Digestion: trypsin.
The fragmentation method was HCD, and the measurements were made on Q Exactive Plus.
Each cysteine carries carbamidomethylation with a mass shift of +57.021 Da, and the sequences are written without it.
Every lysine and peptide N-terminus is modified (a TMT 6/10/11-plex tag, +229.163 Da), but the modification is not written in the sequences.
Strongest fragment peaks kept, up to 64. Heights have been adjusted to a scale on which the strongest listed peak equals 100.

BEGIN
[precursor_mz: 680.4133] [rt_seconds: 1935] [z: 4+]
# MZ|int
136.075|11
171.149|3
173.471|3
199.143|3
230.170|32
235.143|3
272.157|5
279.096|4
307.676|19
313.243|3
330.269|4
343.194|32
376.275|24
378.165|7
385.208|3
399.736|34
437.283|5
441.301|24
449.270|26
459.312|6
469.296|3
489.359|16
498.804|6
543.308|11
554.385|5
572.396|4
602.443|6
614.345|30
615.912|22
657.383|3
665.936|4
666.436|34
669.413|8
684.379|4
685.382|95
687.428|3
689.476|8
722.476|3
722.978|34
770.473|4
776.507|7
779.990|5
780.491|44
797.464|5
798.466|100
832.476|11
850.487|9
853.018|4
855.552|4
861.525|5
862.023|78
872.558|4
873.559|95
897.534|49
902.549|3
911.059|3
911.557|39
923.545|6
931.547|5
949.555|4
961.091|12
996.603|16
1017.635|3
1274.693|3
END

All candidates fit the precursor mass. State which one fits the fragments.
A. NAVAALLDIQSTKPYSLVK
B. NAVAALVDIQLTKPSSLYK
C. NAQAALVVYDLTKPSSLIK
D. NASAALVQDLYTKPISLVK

Chosen: C (NAQAALVVYDLTKPSSLIK). Matched b and y ions: 2 for A, 2 for B, 23 for C and 1 for D.

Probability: 99%
Peaks accounted for: 376.275 = y1, 489.359 = y2, 602.443 = y3, 689.476 = y4, 776.507 = y5, 873.559 = y6, 437.283 = y6(2+), 615.912 = y7(2+), 666.436 = y8(2+), 722.978 = y9(2+), 780.491 = y10(2+), 862.023 = y11(2+), 911.557 = y12(2+), 961.091 = y13(2+), 1017.635 = y14(2+), 543.308 = b3, 614.345 = b4, 685.382 = b5, 798.466 = b6, 897.534 = b7, 996.603 = b8, 1274.693 = b10, 923.545 = b13(2+), 855.552 = y6-18, 853.018 = y11-18(2+), 902.549 = y12-18(2+), 657.383 = a5, 770.473 = a6, 171.149 = int VV-28, 199.143 = int VV, 279.096 = int YD, 378.165 = int VYD, 385.208 = int PSSL, 441.301 = int TK-18, 459.312 = int TK, 554.385 = int LTK-18, 572.396 = int LTK, 687.428 = int DLTK, 136.075 = immonium Y, 230.170 = intact tag